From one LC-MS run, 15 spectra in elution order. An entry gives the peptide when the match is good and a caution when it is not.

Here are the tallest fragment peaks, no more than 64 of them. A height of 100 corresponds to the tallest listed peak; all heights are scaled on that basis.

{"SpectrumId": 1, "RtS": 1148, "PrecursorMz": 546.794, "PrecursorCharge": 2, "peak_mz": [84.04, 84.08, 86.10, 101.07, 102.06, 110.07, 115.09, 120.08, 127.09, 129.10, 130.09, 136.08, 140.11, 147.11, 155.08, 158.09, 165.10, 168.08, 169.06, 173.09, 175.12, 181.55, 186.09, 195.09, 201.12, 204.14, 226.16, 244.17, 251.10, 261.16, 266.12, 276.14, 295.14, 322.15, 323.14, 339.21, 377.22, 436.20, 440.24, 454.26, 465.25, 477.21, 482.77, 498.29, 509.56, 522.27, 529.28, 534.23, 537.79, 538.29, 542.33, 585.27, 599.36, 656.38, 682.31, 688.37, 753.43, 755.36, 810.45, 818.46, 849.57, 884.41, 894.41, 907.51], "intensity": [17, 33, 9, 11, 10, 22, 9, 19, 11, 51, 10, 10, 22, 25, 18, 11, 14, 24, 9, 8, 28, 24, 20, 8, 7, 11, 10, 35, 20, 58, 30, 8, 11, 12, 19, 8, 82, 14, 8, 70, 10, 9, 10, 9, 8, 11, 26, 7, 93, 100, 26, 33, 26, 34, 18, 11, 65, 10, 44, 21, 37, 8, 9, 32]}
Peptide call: QGPGPGGPK(+56.03)GGK
Certainty: 90%
Runners-up: none close
Modified residues: propionylation on K9
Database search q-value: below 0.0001
Source protein: Splicing factor, proline- and glutamine-rich (SFPQ, P23246)
Order taken from the database: P8-K9
Peaks accounted for: 147.11 is y1, 204.14 is y2, 261.16 is y3, 542.33 is y5, 599.36 is y6, 656.38 is y7, 753.43 is y8, 377.22 is y8++, 810.45 is y9, 907.51 is y10, 454.26 is y10++, 482.77 is y11++, 186.09 is b2, 129.10 is y1-H2O, 130.09 is y1-NH3, 168.08 is b2-H2O, 169.06 is b2-NH3, 266.12 is b3-NH3, 322.15 is b4-H2O, 323.14 is b4-NH3, 477.21 is b6-NH3, 534.23 is b7-NH3, 101.07 is a1, 158.09 is a2, 537.79 is precursor-H2O++, 127.09 is internal GP-CO, 155.08 is internal GP, 339.21 is internal GPK(+56.03), 84.04 is Q-NH3 immonium, 84.08 is K-NH3 immonium, 538.29 is precursor-H2O++ isotope

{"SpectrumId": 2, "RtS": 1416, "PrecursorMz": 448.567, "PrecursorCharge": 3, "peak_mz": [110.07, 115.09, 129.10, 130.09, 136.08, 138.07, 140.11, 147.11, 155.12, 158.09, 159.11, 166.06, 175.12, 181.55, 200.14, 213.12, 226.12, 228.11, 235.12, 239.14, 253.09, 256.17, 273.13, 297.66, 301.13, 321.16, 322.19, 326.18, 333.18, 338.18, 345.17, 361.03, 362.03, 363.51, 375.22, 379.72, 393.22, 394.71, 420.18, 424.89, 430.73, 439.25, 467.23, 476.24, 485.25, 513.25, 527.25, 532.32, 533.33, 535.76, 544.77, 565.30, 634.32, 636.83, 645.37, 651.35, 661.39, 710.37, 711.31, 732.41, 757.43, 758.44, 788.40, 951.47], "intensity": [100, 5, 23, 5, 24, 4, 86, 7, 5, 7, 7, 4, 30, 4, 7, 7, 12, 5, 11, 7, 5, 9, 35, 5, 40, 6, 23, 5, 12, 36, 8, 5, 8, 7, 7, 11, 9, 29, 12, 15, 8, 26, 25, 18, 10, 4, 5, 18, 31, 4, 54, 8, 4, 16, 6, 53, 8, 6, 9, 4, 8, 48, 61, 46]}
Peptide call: AK(+56.03)HYHK(+56.03)EYR
Certainty: 90%
Runners-up: none close
Modified residues: propionylation on K2 and propionylation on K6
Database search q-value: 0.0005
Source protein: Large ribosomal subunit protein uL30 (RPL7, P18124)
Order taken from the database: none
Peaks accounted for: 175.12 is y1, 338.18 is y2, 467.23 is y3, 651.35 is y4, 326.18 is y4++, 788.40 is y5, 394.71 is y5++, 951.47 is y6, 476.24 is y6++, 544.77 is y7++, 363.51 is y7+++, 636.83 is y8++, 424.89 is y8+++, 256.17 is b2, 393.22 is b3, 158.09 is y1-NH3, 321.16 is y2-NH3, 634.32 is y4-NH3, 535.76 is y7-H2O++, 239.14 is b2-NH3, 375.22 is b3-H2O, 273.13 is internal HY-CO, 301.13 is internal HY, 322.19 is internal K(+56.03)H, 485.25 is internal K(+56.03)HY, 110.07 is H immonium, 136.08 is Y immonium

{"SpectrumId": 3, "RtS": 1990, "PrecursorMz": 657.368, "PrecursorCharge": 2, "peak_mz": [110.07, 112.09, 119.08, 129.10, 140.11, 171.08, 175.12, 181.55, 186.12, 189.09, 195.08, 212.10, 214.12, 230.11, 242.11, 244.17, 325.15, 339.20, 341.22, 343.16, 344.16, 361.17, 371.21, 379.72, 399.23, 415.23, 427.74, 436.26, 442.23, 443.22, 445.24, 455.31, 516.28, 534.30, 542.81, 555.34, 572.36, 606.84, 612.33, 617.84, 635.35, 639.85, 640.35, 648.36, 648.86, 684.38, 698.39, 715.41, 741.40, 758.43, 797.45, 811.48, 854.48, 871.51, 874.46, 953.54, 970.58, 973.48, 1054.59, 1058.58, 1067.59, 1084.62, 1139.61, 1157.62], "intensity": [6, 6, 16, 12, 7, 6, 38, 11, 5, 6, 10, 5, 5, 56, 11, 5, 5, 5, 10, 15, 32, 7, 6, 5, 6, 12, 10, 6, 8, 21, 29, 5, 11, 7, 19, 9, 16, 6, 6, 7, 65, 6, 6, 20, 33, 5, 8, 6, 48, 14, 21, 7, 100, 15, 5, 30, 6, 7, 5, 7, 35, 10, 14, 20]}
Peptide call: TQNVLGEK(+56.03)GRR
Certainty: 90%
Runners-up: none close
Modified residues: propionylation on K8
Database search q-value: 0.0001
Source protein: Small ribosomal subunit protein uS3 (RPS3, P23396)
Order taken from the database: G6-E7, K8-R10
Peaks accounted for: 175.12 is y1, 572.36 is y4, 758.43 is y6, 379.72 is y6++, 871.51 is y7, 436.26 is y7++, 970.58 is y8, 1084.62 is y9, 542.81 is y9++, 606.84 is y10++, 230.11 is b2, 344.16 is b3, 443.22 is b4, 1139.61 is b10, 371.21 is y3-NH3, 555.34 is y4-NH3, 684.38 is y5-NH3, 741.40 is y6-NH3, 854.48 is y7-NH3, 427.74 is y7-NH3++, 953.54 is y8-NH3, 1067.59 is y9-NH3, 534.30 is y9-NH3++, 212.10 is b2-H2O, 415.23 is a4, 648.36 is precursor-H2O++, 648.86 is precursor-NH3++, 186.12 is internal NV-CO, 214.12 is internal NV, 112.09 is R-NH3 immonium

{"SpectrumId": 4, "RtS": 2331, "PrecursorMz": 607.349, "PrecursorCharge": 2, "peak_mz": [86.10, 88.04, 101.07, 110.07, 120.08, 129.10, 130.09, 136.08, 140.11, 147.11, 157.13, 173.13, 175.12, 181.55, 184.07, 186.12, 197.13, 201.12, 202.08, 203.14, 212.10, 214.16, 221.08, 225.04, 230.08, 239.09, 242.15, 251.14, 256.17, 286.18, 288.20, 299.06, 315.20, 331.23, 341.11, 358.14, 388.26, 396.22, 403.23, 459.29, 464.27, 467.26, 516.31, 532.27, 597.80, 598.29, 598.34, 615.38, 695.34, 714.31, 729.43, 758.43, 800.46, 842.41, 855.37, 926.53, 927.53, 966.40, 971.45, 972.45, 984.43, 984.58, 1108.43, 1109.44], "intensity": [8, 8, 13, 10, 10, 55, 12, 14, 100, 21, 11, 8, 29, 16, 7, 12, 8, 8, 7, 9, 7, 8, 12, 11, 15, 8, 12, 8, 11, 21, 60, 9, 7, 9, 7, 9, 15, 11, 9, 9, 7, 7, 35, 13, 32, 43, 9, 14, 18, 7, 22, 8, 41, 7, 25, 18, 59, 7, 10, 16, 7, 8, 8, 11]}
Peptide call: GTAK(+56.03)ANVGAGK(+56.03)K
Certainty: 90%
Runners-up: none close
Modified residues: propionylation on K4 and propionylation on K11
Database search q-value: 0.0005
Source protein: Small ribosomal subunit protein eS24 (RPS24, P62847)
Order taken from the database: G1-A3
Peaks accounted for: 147.11 is y1, 331.23 is y2, 388.26 is y3, 459.29 is y4, 516.31 is y5, 615.38 is y6, 729.43 is y7, 800.46 is y8, 984.58 is y9, 129.10 is y1-H2O, 130.09 is y1-NH3, 212.10 is b3-H2O, 396.22 is b4-H2O, 467.26 is b5-H2O, 598.34 is precursor-H2O++

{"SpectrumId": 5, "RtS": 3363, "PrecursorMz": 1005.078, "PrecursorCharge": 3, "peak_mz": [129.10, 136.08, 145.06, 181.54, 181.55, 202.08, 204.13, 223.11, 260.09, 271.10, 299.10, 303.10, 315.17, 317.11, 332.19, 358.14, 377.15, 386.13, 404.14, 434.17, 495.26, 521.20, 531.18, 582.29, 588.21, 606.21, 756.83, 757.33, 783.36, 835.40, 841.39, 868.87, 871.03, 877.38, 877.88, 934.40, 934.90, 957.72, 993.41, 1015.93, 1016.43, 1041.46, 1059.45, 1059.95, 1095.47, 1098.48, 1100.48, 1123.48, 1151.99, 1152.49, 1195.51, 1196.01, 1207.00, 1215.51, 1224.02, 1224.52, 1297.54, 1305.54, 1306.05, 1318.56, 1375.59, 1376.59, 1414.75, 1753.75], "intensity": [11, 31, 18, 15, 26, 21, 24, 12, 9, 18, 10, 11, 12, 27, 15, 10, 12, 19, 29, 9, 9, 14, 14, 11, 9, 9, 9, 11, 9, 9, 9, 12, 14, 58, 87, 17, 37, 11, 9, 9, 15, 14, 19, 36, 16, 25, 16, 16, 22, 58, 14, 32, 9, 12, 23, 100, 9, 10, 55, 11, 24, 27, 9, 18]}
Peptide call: SGGN(+0.98)SYGSGGASYNPGSHGGYGGGSGGGSSYQGK
Certainty: 98%
Runners-up: none close
Modified residues: deamidation on N4
Source protein: Interleukin enhancer-binding factor 3 (ILF3, Q12906)
Order taken from the database: S1-G2, G10-A11, P15-S17, G20-Y21, G23-G26, G27-S29, G33-K34
Peaks accounted for: 204.13 is y2, 332.19 is y3, 495.26 is y4, 582.29 is y5, 783.36 is y8, 1041.46 is y12, 1098.48 is y13, 1318.56 is y15, 1375.59 is y16, 756.83 is y17++, 1753.75 is y20, 877.38 is y20++, 934.40 is y21++, 1015.93 is y22++, 1059.45 is y23++, 1123.48 is y25++, 1151.99 is y26++, 1195.51 is y27++, 1224.02 is y28++, 1305.54 is y29++, 145.06 is b2, 202.08 is b3, 317.11 is b4, 404.14 is b5, 129.10 is y1-H2O, 315.17 is y3-NH3, 868.87 is y20-NH3++, 1215.51 is y28-NH3++, 299.10 is b4-H2O, 386.13 is b5-H2O, 606.21 is b7-H2O, 260.09 is internal GN(+0.98)S, 136.08 is Y immonium, 757.33 is y17++ isotope, 877.88 is y20++ isotope, 934.90 is y21++ isotope, 1016.43 is y22++ isotope, 1059.95 is y23++ isotope, 1152.49 is y26++ isotope, 1196.01 is y27++ isotope, 1376.59 is y16 isotope

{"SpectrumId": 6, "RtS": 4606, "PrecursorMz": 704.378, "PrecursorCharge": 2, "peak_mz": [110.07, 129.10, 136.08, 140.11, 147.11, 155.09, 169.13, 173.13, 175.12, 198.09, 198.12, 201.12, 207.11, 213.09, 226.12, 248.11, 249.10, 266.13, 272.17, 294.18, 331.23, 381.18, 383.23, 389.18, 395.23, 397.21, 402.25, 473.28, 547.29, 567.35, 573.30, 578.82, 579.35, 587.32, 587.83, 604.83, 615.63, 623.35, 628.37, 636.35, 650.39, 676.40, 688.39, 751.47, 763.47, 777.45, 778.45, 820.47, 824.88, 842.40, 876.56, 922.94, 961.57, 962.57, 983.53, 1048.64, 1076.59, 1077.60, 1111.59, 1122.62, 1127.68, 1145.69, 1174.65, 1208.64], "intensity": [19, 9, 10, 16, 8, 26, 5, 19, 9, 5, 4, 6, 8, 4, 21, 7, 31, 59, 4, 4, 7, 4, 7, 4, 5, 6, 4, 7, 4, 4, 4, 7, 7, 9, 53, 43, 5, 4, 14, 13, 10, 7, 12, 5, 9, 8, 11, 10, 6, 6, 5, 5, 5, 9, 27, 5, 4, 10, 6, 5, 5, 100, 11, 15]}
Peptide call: YAPDK(+56.03)TSTVLTR
Certainty: 40%
Runners-up: none close
Peaks accounted for: 175.12 is y1, 676.40 is y6, 777.45 is y7, 961.57 is y8, 1076.59 is y9, 587.32 is y10++, 207.11 is a2, 136.08 is Y immonium

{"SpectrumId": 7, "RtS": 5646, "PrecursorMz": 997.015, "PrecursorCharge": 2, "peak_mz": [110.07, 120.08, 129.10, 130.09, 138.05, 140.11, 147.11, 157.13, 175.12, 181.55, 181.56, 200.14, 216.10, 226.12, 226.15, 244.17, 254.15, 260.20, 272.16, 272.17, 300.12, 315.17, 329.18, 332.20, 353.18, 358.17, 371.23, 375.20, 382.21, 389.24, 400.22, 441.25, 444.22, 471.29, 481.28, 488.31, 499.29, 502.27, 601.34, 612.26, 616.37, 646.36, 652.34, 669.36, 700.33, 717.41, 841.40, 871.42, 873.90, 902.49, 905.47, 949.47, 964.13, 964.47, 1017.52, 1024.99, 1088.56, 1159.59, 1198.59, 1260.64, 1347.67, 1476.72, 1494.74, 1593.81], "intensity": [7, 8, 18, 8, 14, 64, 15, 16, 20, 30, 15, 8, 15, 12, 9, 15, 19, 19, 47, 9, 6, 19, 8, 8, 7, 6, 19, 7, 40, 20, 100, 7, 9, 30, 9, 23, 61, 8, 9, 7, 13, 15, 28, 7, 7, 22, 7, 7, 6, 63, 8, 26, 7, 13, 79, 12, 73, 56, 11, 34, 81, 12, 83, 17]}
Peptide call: K(+56.03)SQVFSTAADGQTQVEIK
Certainty: 90%
Runners-up: none close
Modified residues: propionylation on K1
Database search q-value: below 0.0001
Source protein: Stress-70 protein, mitochondrial (HSPA9, P38646)
Order taken from the database: K1-S2, G11-Q12
Peaks accounted for: 147.11 is y1, 260.20 is y2, 389.24 is y3, 488.31 is y4, 616.37 is y5, 717.41 is y6, 902.49 is y8, 1017.52 is y9, 1088.56 is y10, 1159.59 is y11, 1260.64 is y12, 1347.67 is y13, 1494.74 is y14, 1593.81 is y15, 272.16 is b2, 400.22 is b3, 499.29 is b4, 646.36 is b5, 905.47 is b8, 129.10 is y1-H2O, 130.09 is y1-NH3, 371.23 is y3-H2O, 1476.72 is y14-H2O, 254.15 is b2-H2O, 382.21 is b3-H2O, 481.28 is b4-H2O, 157.13 is a1, 244.17 is a2, 471.29 is a4, 216.10 is internal SQ, 315.17 is internal SQV, 329.18 is internal TQV, 358.17 is internal QTQ, 375.20 is internal QVF, 120.08 is F immonium

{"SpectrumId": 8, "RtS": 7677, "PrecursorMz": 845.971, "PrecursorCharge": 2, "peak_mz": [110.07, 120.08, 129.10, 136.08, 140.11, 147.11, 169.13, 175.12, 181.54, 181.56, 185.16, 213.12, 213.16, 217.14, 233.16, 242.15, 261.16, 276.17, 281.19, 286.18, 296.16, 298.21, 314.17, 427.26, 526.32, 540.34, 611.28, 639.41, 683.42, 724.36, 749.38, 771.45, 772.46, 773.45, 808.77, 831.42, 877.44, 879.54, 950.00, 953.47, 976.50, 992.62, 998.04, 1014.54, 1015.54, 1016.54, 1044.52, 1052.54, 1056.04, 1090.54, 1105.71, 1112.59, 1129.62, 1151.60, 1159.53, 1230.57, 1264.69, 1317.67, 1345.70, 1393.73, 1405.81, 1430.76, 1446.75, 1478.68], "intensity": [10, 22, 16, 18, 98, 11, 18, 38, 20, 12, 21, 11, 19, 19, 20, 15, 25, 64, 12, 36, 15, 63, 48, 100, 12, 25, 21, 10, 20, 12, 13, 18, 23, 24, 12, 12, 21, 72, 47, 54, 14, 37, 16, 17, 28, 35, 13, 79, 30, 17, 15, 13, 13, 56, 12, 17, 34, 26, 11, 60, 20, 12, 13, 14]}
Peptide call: IK(+56.03)ELVVTQLGYDTR
Certainty: 90%
Runners-up: none close
Modified residues: propionylation on K2
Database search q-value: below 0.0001
Source protein: ATP-dependent 6-phosphofructokinase, platelet type (PFKP, Q01813)
Order taken from the database: I1-K2, T7-Q8, G10-D12
Peaks accounted for: 175.12 is y1, 276.17 is y2, 611.28 is y5, 724.36 is y6, 953.47 is y8, 1052.54 is y9, 1151.60 is y10, 1264.69 is y11, 1393.73 is y12, 298.21 is b2, 427.26 is b3, 540.34 is b4, 639.41 is b5, 281.19 is b2-NH3, 526.32 is internal K(+56.03)ELV, 136.08 is Y immonium

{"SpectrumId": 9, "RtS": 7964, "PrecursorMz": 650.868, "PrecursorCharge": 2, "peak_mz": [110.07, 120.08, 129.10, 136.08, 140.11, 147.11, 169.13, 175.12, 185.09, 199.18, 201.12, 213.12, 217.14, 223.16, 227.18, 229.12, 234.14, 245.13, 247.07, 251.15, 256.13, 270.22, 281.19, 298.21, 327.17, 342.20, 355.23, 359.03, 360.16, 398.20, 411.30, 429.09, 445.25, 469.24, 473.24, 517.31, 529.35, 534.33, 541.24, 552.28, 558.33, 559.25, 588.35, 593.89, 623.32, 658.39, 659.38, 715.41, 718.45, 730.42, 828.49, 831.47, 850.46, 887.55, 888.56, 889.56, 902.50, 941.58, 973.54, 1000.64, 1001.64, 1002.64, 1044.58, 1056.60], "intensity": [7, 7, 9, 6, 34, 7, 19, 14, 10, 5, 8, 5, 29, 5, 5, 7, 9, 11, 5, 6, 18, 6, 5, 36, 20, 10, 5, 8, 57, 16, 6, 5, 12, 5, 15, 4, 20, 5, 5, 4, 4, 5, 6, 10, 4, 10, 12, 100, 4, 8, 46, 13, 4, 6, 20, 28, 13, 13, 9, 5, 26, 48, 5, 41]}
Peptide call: LMDLLGEGLK(+56.03)R
Certainty: 90%
Runners-up: none close
Modified residues: propionylation on K10
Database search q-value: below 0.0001
Source protein: Arginine--tRNA ligase, cytoplasmic (RARS1, P54136)
Order taken from the database: L1-M2, G8-K10
Peaks accounted for: 175.12 is y1, 529.35 is y4, 658.39 is y5, 715.41 is y6, 828.49 is y7, 941.58 is y8, 1056.60 is y9, 245.13 is b2, 360.16 is b3, 473.24 is b4, 217.14 is a2, 445.25 is a4, 342.20 is internal DLL, 355.23 is internal GLK(+56.03)

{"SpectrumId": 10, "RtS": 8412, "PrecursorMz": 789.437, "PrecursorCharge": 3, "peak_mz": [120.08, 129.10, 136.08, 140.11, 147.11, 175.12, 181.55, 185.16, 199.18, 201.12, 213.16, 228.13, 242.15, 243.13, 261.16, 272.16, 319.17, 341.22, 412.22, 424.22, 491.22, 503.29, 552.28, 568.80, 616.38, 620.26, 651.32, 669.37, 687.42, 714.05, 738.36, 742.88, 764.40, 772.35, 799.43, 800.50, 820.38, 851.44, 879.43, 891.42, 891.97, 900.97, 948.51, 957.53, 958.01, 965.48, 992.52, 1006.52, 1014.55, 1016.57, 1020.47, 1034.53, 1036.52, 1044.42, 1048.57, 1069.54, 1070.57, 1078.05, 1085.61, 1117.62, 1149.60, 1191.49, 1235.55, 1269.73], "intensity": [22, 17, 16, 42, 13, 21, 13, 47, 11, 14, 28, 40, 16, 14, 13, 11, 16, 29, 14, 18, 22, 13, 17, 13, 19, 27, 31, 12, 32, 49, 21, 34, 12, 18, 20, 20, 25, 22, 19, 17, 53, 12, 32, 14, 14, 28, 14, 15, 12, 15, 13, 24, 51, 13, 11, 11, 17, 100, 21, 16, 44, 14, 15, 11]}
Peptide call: K(+56.03)SLETEHK(+56.03)ALTSEIALLQSR
Certainty: 30%
Runners-up: none close
Peaks accounted for: 175.12 is y1, 503.29 is y4, 616.38 is y5, 687.42 is y6, 800.50 is y7, 1016.57 is y9, 1117.62 is y10, 272.16 is b2, 568.80 is b9++

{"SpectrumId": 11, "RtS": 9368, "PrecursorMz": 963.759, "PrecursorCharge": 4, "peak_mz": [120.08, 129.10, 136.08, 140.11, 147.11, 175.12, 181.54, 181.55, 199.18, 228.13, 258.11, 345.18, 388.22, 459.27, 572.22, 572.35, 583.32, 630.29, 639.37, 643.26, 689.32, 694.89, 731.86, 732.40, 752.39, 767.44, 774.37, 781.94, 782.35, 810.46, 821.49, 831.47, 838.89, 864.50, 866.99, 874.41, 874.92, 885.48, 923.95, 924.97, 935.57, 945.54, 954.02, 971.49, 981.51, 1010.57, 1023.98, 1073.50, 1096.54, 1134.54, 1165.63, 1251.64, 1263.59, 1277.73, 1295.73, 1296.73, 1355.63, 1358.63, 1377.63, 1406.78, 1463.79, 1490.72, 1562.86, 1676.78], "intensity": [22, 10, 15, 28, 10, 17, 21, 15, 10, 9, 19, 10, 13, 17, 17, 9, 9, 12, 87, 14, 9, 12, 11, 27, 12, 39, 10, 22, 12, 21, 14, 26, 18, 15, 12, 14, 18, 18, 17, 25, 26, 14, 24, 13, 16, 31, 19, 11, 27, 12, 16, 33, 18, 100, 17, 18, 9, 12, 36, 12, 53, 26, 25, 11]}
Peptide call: ILTVEDHYYEGGIGEAVSSAVVGEPGITVTHLAVNRV
Certainty: 85%
Runners-up: none close
Modified residues: none
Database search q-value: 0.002
Source protein: Transketolase (TKT, P29401)
Order taken from the database: I1-Y8, S18-V21, G23-V37
Peaks accounted for: 1562.86 is y15, 781.94 is y15++, 831.47 is y16++, 971.49 is b8, 1134.54 is b9, 1263.59 is b10, 1377.63 is b12, 689.32 is b12++, 1490.72 is b13, 774.37 is b14++, 1676.78 is b15, 838.89 is b15++, 874.41 is b16++, 923.95 is b17++, 199.18 is a2, 228.13 is internal GGI, 258.11 is internal GEA, 345.18 is internal AVSS, 136.08 is Y immonium, 874.92 is b16++ isotope

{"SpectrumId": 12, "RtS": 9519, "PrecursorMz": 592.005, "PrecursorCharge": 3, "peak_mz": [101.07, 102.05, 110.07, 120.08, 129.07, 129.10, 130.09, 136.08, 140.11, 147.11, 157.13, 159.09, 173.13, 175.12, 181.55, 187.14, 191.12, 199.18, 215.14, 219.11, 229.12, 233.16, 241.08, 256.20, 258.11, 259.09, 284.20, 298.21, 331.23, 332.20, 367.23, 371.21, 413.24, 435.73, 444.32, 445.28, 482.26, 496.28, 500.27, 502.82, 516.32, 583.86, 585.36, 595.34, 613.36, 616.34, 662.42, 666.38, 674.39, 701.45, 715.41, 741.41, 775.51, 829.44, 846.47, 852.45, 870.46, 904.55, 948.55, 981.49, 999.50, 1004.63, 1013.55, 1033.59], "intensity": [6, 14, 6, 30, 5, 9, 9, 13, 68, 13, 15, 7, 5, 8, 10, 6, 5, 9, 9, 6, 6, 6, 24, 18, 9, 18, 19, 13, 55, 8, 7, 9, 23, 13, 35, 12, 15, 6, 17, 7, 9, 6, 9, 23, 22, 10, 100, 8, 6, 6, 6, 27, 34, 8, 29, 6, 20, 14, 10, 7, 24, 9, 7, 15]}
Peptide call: (+56.03)-KVESLQEEIAFLK(+56.03)K
Certainty: 80%
Runners-up: K(+56.03)VESLQEEIAFLK(+56.03)K [5%]
Positional isomers that this scan does not fully resolve.
Source protein: Vimentin (VIM, P08670)
Peaks accounted for under the best match: 147.11 is y1, 331.23 is y2, 444.32 is y3, 662.42 is y5, 775.51 is y6, 904.55 is y7, 1033.59 is y8, 284.20 is b2, 413.24 is b3, 500.27 is b4, 613.36 is b5, 741.41 is b6, 371.21 is b6++, 870.46 is b7, 435.73 is b7++, 999.50 is b8, 129.10 is y1-H2O, 130.09 is y1-NH3, 482.26 is b4-H2O, 595.34 is b5-H2O, 852.45 is b7-H2O, 981.49 is b8-H2O, 157.13 is a1, 256.20 is a2, 585.36 is a5, 191.12 is internal AF-CO, 219.11 is internal AF, 229.12 is internal VE, 241.08 is internal EE-H2O, 258.11 is internal QE, 259.09 is internal EE, 298.21 is internal LK(+56.03), 332.20 is internal IAF, 445.28 is internal FLK(+56.03), 516.32 is internal AFLK(+56.03), 101.07 is Q immonium, 102.05 is E immonium, 120.08 is F immonium

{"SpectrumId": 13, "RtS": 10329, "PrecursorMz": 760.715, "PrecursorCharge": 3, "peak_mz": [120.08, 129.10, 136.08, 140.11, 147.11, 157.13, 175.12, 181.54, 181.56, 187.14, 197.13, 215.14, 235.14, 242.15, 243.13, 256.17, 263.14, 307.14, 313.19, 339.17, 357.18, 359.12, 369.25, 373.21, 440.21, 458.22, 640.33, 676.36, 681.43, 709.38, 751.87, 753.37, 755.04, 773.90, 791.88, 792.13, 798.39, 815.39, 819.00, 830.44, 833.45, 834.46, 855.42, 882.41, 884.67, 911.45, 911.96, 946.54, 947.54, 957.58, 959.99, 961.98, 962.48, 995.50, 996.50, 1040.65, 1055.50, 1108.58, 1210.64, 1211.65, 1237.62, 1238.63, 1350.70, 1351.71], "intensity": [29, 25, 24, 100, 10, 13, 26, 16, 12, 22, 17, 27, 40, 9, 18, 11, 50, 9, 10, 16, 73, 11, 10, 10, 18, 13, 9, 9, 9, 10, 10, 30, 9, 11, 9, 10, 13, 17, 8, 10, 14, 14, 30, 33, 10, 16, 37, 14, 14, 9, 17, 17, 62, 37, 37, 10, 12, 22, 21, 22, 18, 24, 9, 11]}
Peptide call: DGK(+56.03)TLNDELEIIEGMKFDR selected as M+1
Certainty: 90%
Runners-up: none close
Modified residues: propionylation on K3
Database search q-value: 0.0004
Source protein: 60 kDa heat shock protein, mitochondrial (HSPD1, P10809)
Order taken from the database: D1-K3, L5-E8, G14-D18
Peaks accounted for: 175.12 is y1, 753.37 is y6, 882.41 is y7, 995.50 is y8, 1108.58 is y9, 1237.62 is y10, 1350.70 is y11, 911.45 is y15++, 961.98 is y16++, 357.18 is b3, 458.22 is b4, 339.17 is b3-H2O, 440.21 is b4-H2O, 359.12 is internal NDE, 120.08 is F immonium, 911.96 is y15++ isotope, 962.48 is y16++ isotope, 996.50 is y8 isotope, 1238.63 is y10 isotope, 1351.71 is y11 isotope

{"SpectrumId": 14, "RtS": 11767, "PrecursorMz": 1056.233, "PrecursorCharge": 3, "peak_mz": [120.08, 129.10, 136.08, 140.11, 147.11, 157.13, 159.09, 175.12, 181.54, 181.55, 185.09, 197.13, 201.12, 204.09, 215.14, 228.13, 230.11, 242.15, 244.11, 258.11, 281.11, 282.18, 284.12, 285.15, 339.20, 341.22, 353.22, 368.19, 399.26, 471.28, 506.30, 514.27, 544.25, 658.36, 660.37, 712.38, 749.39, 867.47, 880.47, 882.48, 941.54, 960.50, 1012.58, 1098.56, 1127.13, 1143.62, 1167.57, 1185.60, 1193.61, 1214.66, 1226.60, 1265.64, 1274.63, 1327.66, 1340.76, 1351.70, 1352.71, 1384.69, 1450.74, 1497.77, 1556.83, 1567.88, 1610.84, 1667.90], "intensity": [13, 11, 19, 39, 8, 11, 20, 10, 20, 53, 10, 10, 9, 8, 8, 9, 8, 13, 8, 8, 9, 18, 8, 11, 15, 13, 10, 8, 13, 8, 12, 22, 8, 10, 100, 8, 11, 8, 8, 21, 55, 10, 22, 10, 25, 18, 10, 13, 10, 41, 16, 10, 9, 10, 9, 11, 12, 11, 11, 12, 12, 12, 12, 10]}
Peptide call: LFNHLSAVSESIQALGWVAMAPK(+56.03)PGPYVK
Certainty: 90%
Runners-up: none close
Modified residues: propionylation on K23
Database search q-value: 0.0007
Source protein: Adenylyl cyclase-associated protein 1 (CAP1, Q01518)
Order taken from the database: L1-S6, A7-V8, S9-E10, I12-A14, G16-V18, P22-K23, P24-G25, P26-V28
Peaks accounted for: 147.11 is y1, 506.30 is y4, 660.37 is y6, 941.54 is y8, 471.28 is y8++, 1012.58 is y9, 1143.62 is y10, 1214.66 is y11, 1556.83 is y14, 712.38 is b6, 882.48 is b8, 1098.56 is b10, 1185.60 is b11, 1497.77 is b14, 749.39 is b14++, 1610.84 is b15, 129.10 is y1-H2O, 1167.57 is b11-H2O, 201.12 is internal LS, 242.15 is internal IQ, 244.11 is internal GW, 282.18 is internal PK(+56.03), 339.20 is internal K(+56.03)PG, 353.22 is internal APK(+56.03), 514.27 is internal PGPYV, 120.08 is F immonium, 136.08 is Y immonium, 159.09 is W immonium

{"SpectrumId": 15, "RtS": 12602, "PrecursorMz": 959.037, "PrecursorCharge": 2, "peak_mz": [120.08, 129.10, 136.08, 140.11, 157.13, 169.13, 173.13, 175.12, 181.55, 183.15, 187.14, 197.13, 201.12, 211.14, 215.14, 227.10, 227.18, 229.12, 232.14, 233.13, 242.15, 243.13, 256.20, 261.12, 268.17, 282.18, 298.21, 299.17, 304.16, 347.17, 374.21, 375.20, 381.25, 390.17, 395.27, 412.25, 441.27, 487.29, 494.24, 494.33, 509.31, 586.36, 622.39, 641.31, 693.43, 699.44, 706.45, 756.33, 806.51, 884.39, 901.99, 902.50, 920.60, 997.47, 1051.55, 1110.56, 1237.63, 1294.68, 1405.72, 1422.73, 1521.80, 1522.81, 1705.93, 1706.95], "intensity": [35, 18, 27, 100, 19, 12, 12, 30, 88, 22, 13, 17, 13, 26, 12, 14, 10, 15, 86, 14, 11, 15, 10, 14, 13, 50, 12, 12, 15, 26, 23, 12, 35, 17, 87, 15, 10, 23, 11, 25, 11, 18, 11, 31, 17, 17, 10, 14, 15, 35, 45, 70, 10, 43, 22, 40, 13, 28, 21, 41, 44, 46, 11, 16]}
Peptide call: LPIAVNGSLIYGVC(+57.02)AGKK(+56.03) selected as M+1
Certainty: 20%
Runners-up: LPIAVNGSLIYGVC(+57.02)AGK(+56.03)K selected as M+1 [20%]
Positional isomers that this scan does not fully resolve.
Peaks accounted for under the best match: 1051.55 is y9, 1422.73 is y13, 1521.80 is y14, 1705.93 is y16, 901.99 is y17++, 211.14 is b2, 395.27 is b4, 494.33 is b5, 1405.72 is y13-NH3, 183.15 is a2, 282.18 is internal PIA, 381.25 is internal PIAV, 136.08 is Y immonium, 902.50 is y17++ isotope, 1522.81 is y14 isotope

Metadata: The study's record names Escherichia coli and Homo sapiens. Sample conditions: strain: A549; material: cells; treatment: 4% formaldehyde fixation; dose: 1 mM labeling reagent; time: 30 min labeling; medium: Ham's F-12K with 10% FBS. The proteins were cleaved with trypsin. Recorded with HCD fragmentation (instrument: Orbitrap Eclipse).